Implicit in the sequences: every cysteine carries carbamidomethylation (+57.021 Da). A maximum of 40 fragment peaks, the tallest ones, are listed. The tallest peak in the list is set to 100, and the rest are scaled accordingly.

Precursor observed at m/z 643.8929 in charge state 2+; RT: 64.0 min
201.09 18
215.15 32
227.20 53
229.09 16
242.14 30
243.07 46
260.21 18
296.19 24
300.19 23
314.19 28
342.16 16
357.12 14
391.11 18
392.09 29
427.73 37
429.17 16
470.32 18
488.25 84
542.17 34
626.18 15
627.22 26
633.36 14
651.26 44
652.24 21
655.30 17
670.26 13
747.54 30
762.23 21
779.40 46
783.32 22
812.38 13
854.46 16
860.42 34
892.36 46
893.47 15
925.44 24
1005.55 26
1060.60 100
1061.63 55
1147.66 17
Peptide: IISILDQLLMK
Confidence: 0.99
Elemental formula: C59H107N13O16S; Error: +2.6 ppm; Share of listed intensity explained: 34%; Backbone bonds with an ion: 7 of 10; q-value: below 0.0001; Measured neutral mass: 1285.771 Da; Order taken from the database: L9-K11
Annotated peaks:
b2 227.20
y2-18 260.21
b3-18 296.19
b3 314.19
y3 391.11
b6 655.30
y6 747.54
b7 783.32
y7 860.42
y9 1060.60
y9 M+1 1061.63

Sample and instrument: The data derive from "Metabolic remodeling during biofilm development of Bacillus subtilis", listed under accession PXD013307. Biological source: Bacillus subtilis subsp. subtilis NCIB 3610 = ATCC 6051 = DSM 10. Conditions of this sample: strain: NCIB 3610; material: pellicle biofilm cells; time: 28 h. Proteins were proteolysed with trypsin. Fragment ions were generated by HCD. Fragment tolerance: 0.5 m/z.